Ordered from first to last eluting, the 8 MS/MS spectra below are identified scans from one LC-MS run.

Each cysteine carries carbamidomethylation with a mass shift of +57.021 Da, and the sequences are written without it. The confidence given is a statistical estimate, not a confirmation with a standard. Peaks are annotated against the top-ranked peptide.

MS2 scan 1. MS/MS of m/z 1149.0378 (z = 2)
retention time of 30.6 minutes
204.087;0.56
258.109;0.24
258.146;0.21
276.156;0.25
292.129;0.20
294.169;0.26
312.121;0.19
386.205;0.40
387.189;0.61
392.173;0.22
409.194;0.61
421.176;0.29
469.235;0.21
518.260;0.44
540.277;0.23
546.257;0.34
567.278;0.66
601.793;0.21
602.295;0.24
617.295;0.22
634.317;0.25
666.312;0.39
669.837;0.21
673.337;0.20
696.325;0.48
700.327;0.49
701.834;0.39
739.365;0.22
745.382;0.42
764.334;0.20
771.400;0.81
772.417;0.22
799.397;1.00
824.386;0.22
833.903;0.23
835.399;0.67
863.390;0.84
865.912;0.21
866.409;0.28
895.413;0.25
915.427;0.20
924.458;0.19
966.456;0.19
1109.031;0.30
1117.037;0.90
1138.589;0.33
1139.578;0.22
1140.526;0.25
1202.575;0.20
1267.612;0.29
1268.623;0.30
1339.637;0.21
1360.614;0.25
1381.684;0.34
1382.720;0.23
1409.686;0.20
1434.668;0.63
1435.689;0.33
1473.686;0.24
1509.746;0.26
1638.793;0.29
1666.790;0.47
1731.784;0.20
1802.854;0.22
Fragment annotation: 258.146 = y(2)-H2O | 276.156 = y(2) | 294.169 = b(2) | 386.205 = y(3)-H2O | 387.189 = y(3)-NH3 | 392.173 = b(3)-NH3 | 409.194 = b(3) | 421.176 = int QEY | 518.260 = a(4) | 546.257 = b(4) | 567.278 = y(4) | 601.793 = b(10)++ | 602.295 = b(10)++ iso1 | 617.295 = b(5) | 666.312 = b(11)++ | 696.325 = y(5) | 700.327 = b(6)-CH4SO | 701.834 = b(12)++ | 764.334 = b(6) | 799.397 = b(7)-CH4SO | 824.386 = y(6) | 835.399 = a(7) | 863.390 = b(7) | 865.912 = b(15)++ | 866.409 = b(15)++ iso1 | 895.413 = y(7) | 966.456 = y(8) | 1117.037 = precursor-CH4SO++ | 1140.526 = precursor-NH3++ | 1202.575 = b(10) | 1434.668 = y(12) | 1473.686 = b(13) | 1666.790 = b(15)-CH4SO
Candidates:
1) HRDHAM(ox)VPLEEAAQEYQEK (0.99)
Matched intensity: 61%
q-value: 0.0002

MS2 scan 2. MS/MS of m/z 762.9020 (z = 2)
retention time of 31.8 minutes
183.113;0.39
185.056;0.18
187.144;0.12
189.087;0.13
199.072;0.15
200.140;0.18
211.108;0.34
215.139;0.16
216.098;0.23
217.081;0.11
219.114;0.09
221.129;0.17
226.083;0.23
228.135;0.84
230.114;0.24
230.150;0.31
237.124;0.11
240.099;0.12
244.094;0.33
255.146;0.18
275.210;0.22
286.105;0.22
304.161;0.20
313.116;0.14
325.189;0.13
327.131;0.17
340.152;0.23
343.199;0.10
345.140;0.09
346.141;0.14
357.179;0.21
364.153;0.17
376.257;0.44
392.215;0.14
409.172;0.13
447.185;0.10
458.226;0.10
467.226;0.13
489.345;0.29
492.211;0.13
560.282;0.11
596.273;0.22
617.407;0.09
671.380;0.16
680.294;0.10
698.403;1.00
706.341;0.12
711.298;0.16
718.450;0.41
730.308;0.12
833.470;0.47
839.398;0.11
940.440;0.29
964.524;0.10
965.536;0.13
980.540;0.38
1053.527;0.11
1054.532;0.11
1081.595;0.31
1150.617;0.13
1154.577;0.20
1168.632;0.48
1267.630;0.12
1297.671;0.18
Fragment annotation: 200.140 = a(2) | 211.108 = b(2)-NH3 | 228.135 = b(2) | 275.210 = y(2) | 325.189 = int TQI-H2O | 327.131 = int DTQ-H2O | 340.152 = b(3)-NH3 | 343.199 = int TQI | 345.140 = int DTQ | 346.141 = int TFD-H2O | 357.179 = b(3) | 364.153 = int TFD | 376.257 = y(3) | 458.226 = int DTQI | 489.345 = y(4) | 492.211 = int FDTQ | 617.407 = y(5) | 718.450 = y(6) | 833.470 = y(7) | 980.540 = y(8) | 1081.595 = y(9) | 1150.617 = y(10)-H2O | 1168.632 = y(10) | 1297.671 = y(11)
Candidates:
1) LNESTFDTQITKK (0.99)
Matched intensity: 45%
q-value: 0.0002

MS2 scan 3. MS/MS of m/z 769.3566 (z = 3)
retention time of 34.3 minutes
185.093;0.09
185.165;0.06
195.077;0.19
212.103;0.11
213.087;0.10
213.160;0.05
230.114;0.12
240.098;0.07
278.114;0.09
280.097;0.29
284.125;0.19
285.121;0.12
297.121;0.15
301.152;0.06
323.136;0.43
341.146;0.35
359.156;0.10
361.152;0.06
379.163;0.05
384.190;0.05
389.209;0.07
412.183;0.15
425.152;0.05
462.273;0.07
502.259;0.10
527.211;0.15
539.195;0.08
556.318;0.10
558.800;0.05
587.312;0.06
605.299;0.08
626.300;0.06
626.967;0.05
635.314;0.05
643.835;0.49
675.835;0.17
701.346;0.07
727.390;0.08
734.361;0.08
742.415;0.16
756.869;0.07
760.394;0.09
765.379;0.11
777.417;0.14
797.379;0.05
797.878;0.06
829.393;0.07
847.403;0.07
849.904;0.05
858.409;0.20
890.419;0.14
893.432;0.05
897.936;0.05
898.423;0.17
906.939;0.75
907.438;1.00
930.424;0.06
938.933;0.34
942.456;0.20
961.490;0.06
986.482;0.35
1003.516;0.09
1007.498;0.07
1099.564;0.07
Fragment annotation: 213.087 = b(2)-H2O | 284.125 = int PGE | 301.152 = int TQA | 341.146 = b(3)-H2O | 359.156 = b(3) | 389.209 = y(6)++ | 412.183 = b(4)-H2O | 502.259 = y(8)++ | 527.211 = int PGEQD | 558.800 = y(9)++ | 643.835 = y(11)-CH4SO++ | 675.835 = y(11)++ | 760.394 = y(6)-NH3 | 765.379 = y(13)-CH4SO++ | 777.417 = y(6) | 797.379 = y(13)++ | 797.878 = y(13)++ iso1 | 858.409 = y(15)-CH4SO++ | 890.419 = y(15)++ | 906.939 = y(16)-CH4SO++ | 907.438 = y(16)-CH4SO++ iso1 | 930.424 = y(16)-NH3++ | 938.933 = y(16)++ | 986.482 = y(8)-NH3 | 1003.516 = y(8) | 1099.564 = y(9)-NH3
Candidates:
1) ETQAPGEQDSM(ox)LPEGFQNRR (0.90)
Matched intensity: 59%
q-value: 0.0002

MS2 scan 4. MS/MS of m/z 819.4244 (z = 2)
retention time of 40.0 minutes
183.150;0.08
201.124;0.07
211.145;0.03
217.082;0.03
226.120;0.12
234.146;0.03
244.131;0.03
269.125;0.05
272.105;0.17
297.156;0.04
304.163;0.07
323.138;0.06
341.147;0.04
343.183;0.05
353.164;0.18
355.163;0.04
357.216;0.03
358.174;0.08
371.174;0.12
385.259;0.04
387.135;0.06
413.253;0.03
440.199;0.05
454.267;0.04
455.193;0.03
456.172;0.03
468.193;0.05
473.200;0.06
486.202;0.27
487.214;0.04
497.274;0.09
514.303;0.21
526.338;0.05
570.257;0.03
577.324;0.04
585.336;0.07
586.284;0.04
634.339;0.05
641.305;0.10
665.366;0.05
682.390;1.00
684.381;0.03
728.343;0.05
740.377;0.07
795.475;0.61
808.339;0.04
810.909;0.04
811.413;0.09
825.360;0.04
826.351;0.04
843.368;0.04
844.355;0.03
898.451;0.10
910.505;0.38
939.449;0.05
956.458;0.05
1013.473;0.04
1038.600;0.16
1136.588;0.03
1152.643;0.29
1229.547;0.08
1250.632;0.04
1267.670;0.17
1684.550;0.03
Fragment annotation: 641.305 = b(5) | 665.366 = y(5)-NH3 | 682.390 = y(5) | 728.343 = b(6) | 795.475 = y(6) | 810.909 = precursor-NH3++ | 825.360 = b(7)-H2O | 826.351 = b(7)-NH3 | 843.368 = b(7) | 910.505 = y(7) | 956.458 = b(8)
Candidates:
1) SFRYSSDLIRHEK (0.90)
Matched intensity: 38%
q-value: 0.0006

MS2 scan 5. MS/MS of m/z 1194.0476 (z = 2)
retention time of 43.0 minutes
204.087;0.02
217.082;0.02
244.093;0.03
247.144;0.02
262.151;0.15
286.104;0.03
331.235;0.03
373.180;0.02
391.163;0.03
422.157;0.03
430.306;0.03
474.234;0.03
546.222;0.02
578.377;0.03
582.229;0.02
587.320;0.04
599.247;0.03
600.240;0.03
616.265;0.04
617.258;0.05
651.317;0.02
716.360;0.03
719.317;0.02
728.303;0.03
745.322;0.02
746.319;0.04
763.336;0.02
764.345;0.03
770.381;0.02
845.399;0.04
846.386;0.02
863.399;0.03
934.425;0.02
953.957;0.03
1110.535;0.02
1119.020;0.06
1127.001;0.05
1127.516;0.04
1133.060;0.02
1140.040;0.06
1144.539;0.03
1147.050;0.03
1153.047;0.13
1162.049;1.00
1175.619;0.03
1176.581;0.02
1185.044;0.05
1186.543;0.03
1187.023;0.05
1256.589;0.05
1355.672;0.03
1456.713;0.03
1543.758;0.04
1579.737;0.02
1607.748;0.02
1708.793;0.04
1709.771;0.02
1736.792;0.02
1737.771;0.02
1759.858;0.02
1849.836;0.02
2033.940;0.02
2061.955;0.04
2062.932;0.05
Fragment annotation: 262.151 = y(2) | 373.180 = y(3)-H2O | 474.234 = y(4)-CH4SO | 587.320 = y(5)-CH4SO | 651.317 = y(5) | 716.360 = y(6)-CH4SO | 745.322 = b(7)-H2O | 746.319 = b(7)-NH3 | 763.336 = b(7) | 863.399 = y(15)++ | 1162.049 = precursor-CH4SO++ | 1185.044 = precursor-H2O++ | 1607.748 = b(15) | 1708.793 = y(15)-NH3 | 1736.792 = b(16) | 1849.836 = b(17) | 2061.955 = b(19)-CH4SO
Candidates:
1) LSSEMNTSTVNSAREELM(ox)ESR (0.90)
Matched intensity: 51%
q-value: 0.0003

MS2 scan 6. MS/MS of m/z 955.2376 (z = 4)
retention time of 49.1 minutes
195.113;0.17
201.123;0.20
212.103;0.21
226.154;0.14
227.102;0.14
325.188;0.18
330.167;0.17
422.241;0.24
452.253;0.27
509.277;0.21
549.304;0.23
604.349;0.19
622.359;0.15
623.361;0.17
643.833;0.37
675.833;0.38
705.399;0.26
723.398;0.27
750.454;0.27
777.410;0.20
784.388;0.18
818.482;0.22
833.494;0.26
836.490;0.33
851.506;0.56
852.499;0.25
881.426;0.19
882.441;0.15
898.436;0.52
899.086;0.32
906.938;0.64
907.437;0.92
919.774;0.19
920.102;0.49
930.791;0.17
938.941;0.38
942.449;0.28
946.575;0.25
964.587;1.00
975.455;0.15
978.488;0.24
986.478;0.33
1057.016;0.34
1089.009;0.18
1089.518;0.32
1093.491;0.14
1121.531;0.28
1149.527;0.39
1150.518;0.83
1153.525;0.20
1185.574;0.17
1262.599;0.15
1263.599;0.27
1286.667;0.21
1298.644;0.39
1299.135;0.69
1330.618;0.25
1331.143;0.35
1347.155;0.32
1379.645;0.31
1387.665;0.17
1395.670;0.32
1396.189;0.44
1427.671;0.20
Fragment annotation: 226.154 = b(2) | 325.188 = int PNL | 422.241 = int PPNL | 452.253 = int PPEK | 549.304 = int PPPEK | 622.359 = int PPNLSI | 643.833 = y(11)-CH4SO++ | 675.833 = y(11)++ | 750.454 = b(7) | 777.410 = y(6) | 833.494 = b(8)-H2O | 851.506 = b(8) | 906.938 = y(16)-CH4SO++ | 907.437 = y(16)-CH4SO++ iso1 | 919.774 = y(24)+++ | 920.102 = y(24)+++ iso1 | 938.941 = y(16)++ | 946.575 = b(9)-H2O | 964.587 = b(9) | 986.478 = y(8)-NH3 | 1089.009 = y(19)++ | 1089.518 = y(19)++ iso1 | 1121.531 = y(20)-CH4SO++ | 1153.525 = y(20)++ | 1286.667 = y(11)-CH4SO | 1330.618 = y(23)++ | 1395.670 = y(25)-CH4SO++ | 1427.671 = y(25)++
Candidates:
1) KPPNLSITIPPPEKETQAPGEQDSM(ox)LPEGFQNRR (0.90)
Matched intensity: 49%
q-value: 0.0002

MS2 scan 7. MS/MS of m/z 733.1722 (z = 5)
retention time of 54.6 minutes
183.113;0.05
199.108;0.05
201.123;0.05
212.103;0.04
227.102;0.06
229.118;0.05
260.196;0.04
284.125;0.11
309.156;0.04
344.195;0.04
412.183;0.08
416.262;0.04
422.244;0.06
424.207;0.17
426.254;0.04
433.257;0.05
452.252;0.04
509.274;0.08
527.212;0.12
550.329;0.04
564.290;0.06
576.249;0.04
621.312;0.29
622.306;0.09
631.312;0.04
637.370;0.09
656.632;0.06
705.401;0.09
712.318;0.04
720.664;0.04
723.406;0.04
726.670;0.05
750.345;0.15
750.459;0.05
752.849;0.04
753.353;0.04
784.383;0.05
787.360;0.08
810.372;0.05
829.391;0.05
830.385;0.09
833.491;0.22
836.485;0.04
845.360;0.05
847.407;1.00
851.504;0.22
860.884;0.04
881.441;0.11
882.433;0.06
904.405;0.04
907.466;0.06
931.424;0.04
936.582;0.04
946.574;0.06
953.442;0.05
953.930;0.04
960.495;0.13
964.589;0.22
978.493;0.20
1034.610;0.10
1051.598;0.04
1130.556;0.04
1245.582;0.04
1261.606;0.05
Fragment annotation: 183.113 = int LS-H2O | 199.108 = int PE-CO | 201.123 = int LS | 212.103 = int PN | 227.102 = int PE | 284.125 = int PGE | 309.156 = int PPN | 412.183 = int PGEQ | 422.244 = int PPNL | 424.207 = y(7)++ | 426.254 = b(8)++ | 452.252 = int PPEK | 509.274 = int PPNLS | 527.212 = int PGEQD | 550.329 = b(5) | 564.290 = y(4) | 621.312 = y(5) | 637.370 = b(6) | 750.345 = y(6) | 750.459 = b(7) | 829.391 = y(7)-H2O | 830.385 = y(7)-NH3 | 833.491 = b(8)-H2O | 847.407 = y(7) | 851.504 = b(8) | 860.884 = y(15)++ | 946.574 = b(9)-H2O | 960.495 = y(8) | 964.589 = b(9) | 1130.556 = y(10)-CH4SO | 1245.582 = y(11)-CH4SO
Candidates:
1) KPPNLSITIPPPEKETQAPGEQDSM(ox)LPEGFQNR (0.90)
Matched intensity: 67%
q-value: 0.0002

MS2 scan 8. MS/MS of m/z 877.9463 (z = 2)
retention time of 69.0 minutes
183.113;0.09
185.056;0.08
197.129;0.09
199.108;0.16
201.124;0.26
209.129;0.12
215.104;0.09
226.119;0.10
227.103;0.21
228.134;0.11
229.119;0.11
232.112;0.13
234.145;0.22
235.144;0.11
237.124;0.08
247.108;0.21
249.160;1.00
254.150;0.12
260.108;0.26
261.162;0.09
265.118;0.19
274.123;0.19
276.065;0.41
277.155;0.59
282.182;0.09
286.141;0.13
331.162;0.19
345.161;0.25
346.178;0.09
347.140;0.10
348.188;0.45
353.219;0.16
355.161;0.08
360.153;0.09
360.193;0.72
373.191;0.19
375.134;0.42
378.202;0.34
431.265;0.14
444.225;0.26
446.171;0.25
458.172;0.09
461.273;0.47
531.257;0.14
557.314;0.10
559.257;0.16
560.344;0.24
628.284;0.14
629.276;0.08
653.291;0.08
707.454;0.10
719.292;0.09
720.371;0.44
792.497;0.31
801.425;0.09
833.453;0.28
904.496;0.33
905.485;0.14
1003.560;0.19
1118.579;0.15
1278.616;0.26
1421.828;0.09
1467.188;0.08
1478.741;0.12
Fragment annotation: 183.113 = int TV-H2O | 201.124 = int TV | 215.104 = int DV | 228.134 = int IN | 232.112 = int VC-CO | 234.145 = y(2) | 237.124 = int YT-CO | 247.108 = int YT-H2O | 249.160 = a(2) | 260.108 = int VC | 265.118 = int YT | 274.123 = int LC | 276.065 = int CD | 277.155 = b(2) | 286.141 = int DVA | 331.162 = y(3)-NH3 | 345.161 = int ALC | 348.188 = y(3) | 360.193 = b(3)-H2O | 373.191 = int LCV | 375.134 = int VCD | 378.202 = b(3) | 444.225 = int VALC | 446.171 = int CDVA | 461.273 = y(4) | 560.344 = y(5) | 720.371 = y(6) | 833.453 = y(7) | 904.496 = y(8) | 1003.560 = y(9) | 1118.579 = y(10) | 1278.616 = y(11) | 1478.741 = y(13)
Candidates:
1) LYTVCDVALCVINSK (0.99)
Matched intensity: 72%
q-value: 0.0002

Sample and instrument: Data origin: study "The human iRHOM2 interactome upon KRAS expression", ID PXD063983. This one is from Homo sapiens. Experimental condition: material: cells (anti-HA immunoprecipitate); genotype: HA-iRhom2 wild type; treatment: GFP control; medium: DMEM high glucose with 10% FBS; extract: anti-HA pull-down, on-bead tryptic digest. Enzymatic digestion was performed using trypsin. For these measurements the instrument was Q Exactive and fragmentation was done by HCD.